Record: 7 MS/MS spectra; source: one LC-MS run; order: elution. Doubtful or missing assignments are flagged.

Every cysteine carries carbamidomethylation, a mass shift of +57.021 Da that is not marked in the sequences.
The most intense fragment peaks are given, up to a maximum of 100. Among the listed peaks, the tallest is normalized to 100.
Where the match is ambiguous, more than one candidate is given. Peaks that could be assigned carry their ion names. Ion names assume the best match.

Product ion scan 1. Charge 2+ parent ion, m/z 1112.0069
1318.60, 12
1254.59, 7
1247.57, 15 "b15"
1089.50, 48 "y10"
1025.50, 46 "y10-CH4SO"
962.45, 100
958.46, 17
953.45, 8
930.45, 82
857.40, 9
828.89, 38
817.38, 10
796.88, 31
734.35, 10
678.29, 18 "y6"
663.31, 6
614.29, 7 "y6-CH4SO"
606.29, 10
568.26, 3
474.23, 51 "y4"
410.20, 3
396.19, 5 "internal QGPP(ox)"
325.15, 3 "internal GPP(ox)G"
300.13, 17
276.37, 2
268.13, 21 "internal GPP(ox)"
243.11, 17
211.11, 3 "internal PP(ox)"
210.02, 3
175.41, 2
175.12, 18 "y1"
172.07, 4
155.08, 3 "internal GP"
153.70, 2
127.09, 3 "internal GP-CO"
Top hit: GASGP(ox)AGPP(ox)GAQGPP(ox)GLQGM(ox)P(ox)GER
Confidence in the match: outside chance
Runners-up: GASGPAGP(ox)P(ox)GAQGPP(ox)GLQGM(ox)P(ox)GER [outside chance]; GASGPAGPP(ox)GAQGP(ox)P(ox)GLQGM(ox)P(ox)GER [outside chance]
Positional isomers that this scan does not fully resolve.

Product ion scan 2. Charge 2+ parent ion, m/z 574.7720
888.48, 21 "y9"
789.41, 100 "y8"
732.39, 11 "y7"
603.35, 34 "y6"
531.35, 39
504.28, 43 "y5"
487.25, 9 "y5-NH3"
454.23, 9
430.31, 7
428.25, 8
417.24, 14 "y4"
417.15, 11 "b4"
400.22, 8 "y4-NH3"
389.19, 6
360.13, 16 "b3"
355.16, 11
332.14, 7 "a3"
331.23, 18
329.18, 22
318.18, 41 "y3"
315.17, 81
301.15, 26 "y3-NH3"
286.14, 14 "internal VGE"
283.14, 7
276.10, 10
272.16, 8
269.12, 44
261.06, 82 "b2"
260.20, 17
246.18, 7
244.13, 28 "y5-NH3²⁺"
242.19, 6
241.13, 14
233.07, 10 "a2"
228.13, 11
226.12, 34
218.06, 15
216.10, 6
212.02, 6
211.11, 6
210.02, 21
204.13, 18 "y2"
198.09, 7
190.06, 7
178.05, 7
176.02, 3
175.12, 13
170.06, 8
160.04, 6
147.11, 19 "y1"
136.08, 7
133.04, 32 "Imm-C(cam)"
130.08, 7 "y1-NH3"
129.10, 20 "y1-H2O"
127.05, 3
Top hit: (carb)-GCVGEVSVNGK
Confidence in the match: probable

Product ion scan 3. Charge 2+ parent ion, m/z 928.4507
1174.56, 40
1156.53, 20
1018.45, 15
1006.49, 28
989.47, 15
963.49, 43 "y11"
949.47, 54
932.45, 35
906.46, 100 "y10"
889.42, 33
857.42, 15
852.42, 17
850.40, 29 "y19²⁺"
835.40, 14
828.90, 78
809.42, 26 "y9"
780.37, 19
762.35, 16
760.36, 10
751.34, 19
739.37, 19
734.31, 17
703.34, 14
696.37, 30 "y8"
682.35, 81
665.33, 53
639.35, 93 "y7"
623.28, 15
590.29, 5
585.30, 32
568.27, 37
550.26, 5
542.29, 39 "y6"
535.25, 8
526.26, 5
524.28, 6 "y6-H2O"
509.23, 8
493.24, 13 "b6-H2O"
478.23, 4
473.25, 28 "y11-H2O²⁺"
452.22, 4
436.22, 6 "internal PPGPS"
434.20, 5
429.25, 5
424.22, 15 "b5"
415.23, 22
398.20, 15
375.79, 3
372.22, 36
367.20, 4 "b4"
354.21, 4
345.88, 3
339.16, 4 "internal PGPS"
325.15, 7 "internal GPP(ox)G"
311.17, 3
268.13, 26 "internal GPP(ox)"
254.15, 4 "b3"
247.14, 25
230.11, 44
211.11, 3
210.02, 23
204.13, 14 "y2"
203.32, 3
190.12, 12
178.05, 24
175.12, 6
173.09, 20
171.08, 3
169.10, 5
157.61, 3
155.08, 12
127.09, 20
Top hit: VGPP(ox)GSNGNPGPP(ox)GPPGPSGK
Confidence in the match: uncertain
Runners-up: VGPPGSNGNP(ox)GPP(ox)GPPGPSGK [outside chance]
Positional isomers that this scan does not fully resolve.

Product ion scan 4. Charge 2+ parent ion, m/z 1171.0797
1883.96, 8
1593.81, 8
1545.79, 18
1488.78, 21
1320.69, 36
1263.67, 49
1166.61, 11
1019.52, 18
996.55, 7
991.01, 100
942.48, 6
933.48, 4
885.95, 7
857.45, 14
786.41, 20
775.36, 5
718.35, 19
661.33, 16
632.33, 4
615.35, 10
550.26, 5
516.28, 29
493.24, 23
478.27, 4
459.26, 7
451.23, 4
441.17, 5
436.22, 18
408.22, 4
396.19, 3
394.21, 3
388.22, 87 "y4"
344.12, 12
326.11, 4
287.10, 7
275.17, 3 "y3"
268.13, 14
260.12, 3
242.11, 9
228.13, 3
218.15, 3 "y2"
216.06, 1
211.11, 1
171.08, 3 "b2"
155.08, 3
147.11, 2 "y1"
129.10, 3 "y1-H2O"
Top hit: GP(ox)RGLTGEP(ox)GM(ox)RGLP(ox)GAVGEP(ox)GAK
Confidence in the match: outside chance

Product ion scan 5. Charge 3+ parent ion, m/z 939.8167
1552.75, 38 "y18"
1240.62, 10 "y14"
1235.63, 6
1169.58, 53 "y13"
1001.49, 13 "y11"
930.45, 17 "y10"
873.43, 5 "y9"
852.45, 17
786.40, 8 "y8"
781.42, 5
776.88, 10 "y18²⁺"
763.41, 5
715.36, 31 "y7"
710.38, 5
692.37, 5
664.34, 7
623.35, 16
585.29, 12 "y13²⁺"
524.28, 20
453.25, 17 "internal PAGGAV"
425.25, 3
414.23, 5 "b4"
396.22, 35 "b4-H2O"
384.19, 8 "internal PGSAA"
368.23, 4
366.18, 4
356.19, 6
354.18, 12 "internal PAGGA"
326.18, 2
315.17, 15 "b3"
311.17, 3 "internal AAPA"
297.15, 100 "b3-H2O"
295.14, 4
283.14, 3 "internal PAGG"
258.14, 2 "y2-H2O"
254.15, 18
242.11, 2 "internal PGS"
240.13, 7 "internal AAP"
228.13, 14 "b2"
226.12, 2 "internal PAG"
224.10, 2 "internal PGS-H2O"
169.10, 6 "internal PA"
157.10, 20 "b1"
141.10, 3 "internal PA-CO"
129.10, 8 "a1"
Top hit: (carb)-LASVPAGGAVAVSAAPGSAAPAAGSAPAAAEEK
Confidence in the match: uncertain

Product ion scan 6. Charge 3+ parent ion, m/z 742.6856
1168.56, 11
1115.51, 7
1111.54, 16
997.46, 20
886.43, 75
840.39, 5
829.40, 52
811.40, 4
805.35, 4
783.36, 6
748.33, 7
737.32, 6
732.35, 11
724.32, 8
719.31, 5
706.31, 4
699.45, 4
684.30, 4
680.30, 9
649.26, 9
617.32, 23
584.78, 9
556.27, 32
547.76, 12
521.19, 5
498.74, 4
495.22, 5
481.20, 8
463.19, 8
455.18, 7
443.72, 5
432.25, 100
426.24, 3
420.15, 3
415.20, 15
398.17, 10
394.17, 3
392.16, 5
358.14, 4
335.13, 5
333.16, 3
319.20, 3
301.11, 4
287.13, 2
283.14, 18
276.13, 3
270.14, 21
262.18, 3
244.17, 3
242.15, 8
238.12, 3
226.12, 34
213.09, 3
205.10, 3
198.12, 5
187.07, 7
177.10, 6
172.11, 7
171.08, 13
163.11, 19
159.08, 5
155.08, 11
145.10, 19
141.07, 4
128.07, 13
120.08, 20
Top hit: no reliable match

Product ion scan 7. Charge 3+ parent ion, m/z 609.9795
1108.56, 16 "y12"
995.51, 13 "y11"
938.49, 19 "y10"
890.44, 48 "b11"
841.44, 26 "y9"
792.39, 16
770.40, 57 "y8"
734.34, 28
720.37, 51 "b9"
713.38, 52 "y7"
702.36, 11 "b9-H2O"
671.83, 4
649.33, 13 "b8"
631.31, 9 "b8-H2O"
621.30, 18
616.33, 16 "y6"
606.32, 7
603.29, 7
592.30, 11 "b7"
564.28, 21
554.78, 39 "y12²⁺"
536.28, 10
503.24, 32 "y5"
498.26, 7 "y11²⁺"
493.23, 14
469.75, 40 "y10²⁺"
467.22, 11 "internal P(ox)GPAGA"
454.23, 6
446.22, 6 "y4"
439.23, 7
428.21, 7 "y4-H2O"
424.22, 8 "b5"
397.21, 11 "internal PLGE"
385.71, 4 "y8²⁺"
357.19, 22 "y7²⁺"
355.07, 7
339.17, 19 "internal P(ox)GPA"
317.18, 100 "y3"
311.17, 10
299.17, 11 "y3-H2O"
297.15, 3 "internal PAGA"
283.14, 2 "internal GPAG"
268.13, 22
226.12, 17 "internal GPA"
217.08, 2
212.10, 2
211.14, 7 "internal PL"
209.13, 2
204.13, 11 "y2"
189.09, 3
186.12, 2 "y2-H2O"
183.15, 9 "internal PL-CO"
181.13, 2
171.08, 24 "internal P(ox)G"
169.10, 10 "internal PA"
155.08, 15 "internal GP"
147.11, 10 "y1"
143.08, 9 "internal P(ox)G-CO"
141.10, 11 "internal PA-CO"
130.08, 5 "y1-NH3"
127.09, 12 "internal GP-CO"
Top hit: VGPP(ox)GPAGAP(ox)GPAGPLGEP(ox)GK
Confidence in the match: favoured

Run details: The sample was taken from Homo sapiens. ECM-focused proteomics of decellularized human triple-negative breast cancer tissue, including matched adjacent tissue. Proteolysis: trypsin. Acquired on Q Exactive.